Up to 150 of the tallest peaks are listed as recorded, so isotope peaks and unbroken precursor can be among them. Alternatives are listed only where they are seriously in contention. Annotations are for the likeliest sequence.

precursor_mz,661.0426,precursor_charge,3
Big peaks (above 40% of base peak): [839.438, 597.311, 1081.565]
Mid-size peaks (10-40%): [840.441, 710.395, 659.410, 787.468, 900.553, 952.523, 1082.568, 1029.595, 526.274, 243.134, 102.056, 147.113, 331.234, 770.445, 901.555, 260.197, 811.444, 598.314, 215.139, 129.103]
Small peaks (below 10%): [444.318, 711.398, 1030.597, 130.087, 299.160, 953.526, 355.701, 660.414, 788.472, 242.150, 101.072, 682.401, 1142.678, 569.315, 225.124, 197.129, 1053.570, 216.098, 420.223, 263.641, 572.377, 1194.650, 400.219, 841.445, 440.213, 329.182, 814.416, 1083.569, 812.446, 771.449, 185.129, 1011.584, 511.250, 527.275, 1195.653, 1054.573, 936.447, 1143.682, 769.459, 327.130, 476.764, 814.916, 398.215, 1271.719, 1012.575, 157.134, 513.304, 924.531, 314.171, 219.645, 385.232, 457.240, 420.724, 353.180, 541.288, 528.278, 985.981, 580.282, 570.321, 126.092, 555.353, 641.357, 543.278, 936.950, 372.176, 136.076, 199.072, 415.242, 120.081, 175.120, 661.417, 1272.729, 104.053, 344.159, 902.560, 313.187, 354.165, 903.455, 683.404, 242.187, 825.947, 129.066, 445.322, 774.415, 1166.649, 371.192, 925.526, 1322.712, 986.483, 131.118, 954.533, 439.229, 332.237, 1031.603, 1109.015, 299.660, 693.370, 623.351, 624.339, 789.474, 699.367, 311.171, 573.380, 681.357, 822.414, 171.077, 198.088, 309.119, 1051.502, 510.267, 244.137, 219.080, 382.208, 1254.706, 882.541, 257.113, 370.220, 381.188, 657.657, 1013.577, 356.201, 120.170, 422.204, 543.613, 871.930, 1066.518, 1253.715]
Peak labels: 147.113 -> y1 +K, 260.197 -> y2 +L, 331.234 -> y3 +A, 444.318 -> y4 +L, 572.377 -> y5 +Q, 659.410 -> y6 +S, 787.468 -> y7 +Q, 900.553 -> y8 +L, 1029.595 -> y9 +E, 1142.678 -> y10 +I, 1271.719 -> y11 +E, 398.215 -> b3 +(+27.99)-RNV, 526.274 -> b4 +Q, 263.641 -> b4^2, 597.311 -> b5 +A, 299.160 -> b5^2, 710.395 -> b6 +L, 355.701 -> b6^2, 839.438 -> b7 +E, 420.223 -> b7^2, 952.523 -> b8 +I, 476.764 -> b8^2, 1081.565 -> b9 +E, 541.288 -> b9^2, 1194.650 -> b10 +L, 1322.712 -> b11 +Q, 825.947 -> b14^2 +SQL, 129.103 -> y1-18, 130.087 -> y1-17, 242.187 -> y2-18, 555.353 -> y5-17, 769.459 -> y7-18, 770.445 -> y7-17, 385.232 -> y7-18^2, 882.541 -> y8-18, 1011.584 -> y9-18, 1253.715 -> y11-18, 1254.706 -> y11-17, 381.188 -> b3-17, 580.282 -> b5-17, 693.370 -> b6-17, 822.414 -> b7-17, 370.220 -> a3, 569.315 -> a5, 682.401 -> a6, 811.444 -> a7, 924.531 -> a8, 1053.570 -> a9, 1166.649 -> a10, 157.134 -> internal AL-28, 185.129 -> internal AL, 198.088 -> internal QS-18, 215.139 -> internal LE-28, 216.098 -> internal QS, 225.124 -> internal LE-18, 242.150 -> internal LQ, 243.134 -> internal LE, 311.171 -> internal LQS-18, 313.187 -> internal QAL, 314.171 -> internal ALE, 329.182 -> internal LQS, 344.159 -> internal QSQ, 353.180 -> internal ELQ-18, 354.165 -> internal EIE-18, 371.192 -> internal ELQ, 372.176 -> internal EIE, 400.219 -> internal SQLA, 457.240 -> internal LQSQ, 101.072 -> imm Q, 102.056 -> imm E, 244.137 -> internal LE 13C, 299.660 -> b5^2 13C, 332.237 -> y3 13C, 356.201 -> b6^2 13C, 420.724 -> b7^2 13C, 445.322 -> y4 13C, 527.275 -> b4 13C, 528.278 -> b4 13C2, 570.321 -> a5 13C, 573.380 -> y5 13C, 598.314 -> b5 13C, 660.414 -> y6 13C, 661.417 -> y6 13C2, 683.404 -> a6 13C, 711.398 -> b6 13C, 771.449 -> y7-17 13C, 788.472 -> y7 13C, 789.474 -> y7 13C2, 812.446 -> a7 13C, 840.441 -> b7 13C, 841.445 -> b7 13C2, 901.555 -> y8 13C, 902.560 -> y8 13C2, 925.526 -> a8 13C, 953.526 -> b8 13C, 954.533 -> b8 13C2, 1030.597 -> y9 13C, 1031.603 -> y9 13C2, 1054.573 -> a9 13C, 1082.568 -> b9 13C, 1083.569 -> b9 13C2, 1143.682 -> y10 13C, 1195.653 -> b10 13C, 1272.729 -> y11 13C
Top candidate: (+27.99)-RNVQALEIELQSQLALK
Certainty: likely
Alternative assignments: n/a
Precursor neutral mass: 1980.106 Da

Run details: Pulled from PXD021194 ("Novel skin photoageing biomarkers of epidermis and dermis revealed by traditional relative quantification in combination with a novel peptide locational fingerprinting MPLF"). The material is from Homo sapiens. Experimental condition: material: skin epidermis. Proteolysis: trypsin. Measured on Q Exactive (HCD).